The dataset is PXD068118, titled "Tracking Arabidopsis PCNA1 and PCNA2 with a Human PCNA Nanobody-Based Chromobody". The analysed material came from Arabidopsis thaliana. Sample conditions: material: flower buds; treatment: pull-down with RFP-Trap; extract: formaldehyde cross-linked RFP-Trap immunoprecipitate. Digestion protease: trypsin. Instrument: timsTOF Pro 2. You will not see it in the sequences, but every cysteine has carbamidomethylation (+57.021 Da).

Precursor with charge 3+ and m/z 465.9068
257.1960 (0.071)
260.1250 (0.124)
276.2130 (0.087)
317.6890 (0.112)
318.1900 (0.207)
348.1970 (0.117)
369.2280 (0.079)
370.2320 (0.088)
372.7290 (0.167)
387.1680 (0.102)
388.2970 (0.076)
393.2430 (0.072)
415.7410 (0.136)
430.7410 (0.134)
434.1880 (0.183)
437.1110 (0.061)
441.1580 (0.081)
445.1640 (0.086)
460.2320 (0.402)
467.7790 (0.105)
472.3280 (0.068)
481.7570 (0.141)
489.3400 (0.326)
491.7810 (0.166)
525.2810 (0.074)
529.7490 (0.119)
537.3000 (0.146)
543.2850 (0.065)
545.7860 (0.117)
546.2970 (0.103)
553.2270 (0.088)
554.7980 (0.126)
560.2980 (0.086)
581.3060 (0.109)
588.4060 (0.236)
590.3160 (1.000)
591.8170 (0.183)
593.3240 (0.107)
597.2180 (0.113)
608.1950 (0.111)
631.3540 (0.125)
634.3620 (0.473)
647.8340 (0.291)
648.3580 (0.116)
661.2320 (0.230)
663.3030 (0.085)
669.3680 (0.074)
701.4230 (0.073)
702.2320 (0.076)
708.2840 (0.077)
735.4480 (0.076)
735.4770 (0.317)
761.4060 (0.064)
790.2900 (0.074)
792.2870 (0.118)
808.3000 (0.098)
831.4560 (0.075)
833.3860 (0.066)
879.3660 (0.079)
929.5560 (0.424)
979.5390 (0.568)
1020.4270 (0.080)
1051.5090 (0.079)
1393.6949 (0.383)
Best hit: TN(deam)AEN(deam)EFVTIKK
Assignment confidence: 0.99
Modifications: deamidation on N2 and deamidation on N5 | Precursor error: +4.0 ppm | Intensity explained: 39% | Bonds covered: 7 of 11 | Protein's organism: Homo sapiens | Neutral mass: 1394.699 Da
Annotation: 257.20 = y2-H2O; 260.13 = a3; 460.23 = precursor-NH3(3+); 489.34 = y4; 554.80 = y9(2+); 581.31 = y10-H2O(2+); 588.41 = y5; 590.32 = y10(2+); 647.83 = y11(2+); 661.23 = b6; 735.48 = y6; 790.29 = b7-H2O; 808.30 = b7; 979.54 = y8